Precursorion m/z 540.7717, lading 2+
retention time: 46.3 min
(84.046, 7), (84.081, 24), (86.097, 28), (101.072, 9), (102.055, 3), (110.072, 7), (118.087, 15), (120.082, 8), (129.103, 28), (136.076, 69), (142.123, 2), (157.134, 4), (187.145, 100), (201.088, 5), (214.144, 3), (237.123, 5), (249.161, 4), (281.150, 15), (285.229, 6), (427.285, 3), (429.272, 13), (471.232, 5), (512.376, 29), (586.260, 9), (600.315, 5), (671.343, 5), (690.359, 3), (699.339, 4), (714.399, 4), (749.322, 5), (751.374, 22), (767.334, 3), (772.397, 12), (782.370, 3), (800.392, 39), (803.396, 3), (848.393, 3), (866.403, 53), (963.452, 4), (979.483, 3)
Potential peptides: {"TLDNRAEYV": "99%"}
Mods: none
Precursor error: +3.8 ppm
Share of listed intensity explained: 68%
Backbone bonds with an ion: 7 of 8
Protein's organism: Homo sapiens
Measured neutral mass: 1079.529 Da
Order not shown by the fragments: N4-R5
Peak annotations: a2 187.15, immonium Y 136.08, y7 866.40, b7 800.39, immonium L/I 86.10, y6 751.37, y1 118.09, y2 281.15, a7 772.40, immonium E-H2O 84.05, b5 600.32, internal NRAE 471.23, internal AE 201.09, b6 671.34, b8 963.45, immonium E 102.06, y8 979.48, y7-H2O 848.39

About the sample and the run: The sample material stems from Homo sapiens. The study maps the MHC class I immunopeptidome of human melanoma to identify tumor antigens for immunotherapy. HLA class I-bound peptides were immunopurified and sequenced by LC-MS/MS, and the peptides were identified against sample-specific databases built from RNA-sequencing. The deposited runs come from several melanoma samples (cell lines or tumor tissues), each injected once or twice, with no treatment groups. Experimental condition: extract: MHC class I immunoprecipitated peptides. There was no protease digestion in this experiment. Instrument: orbitrap.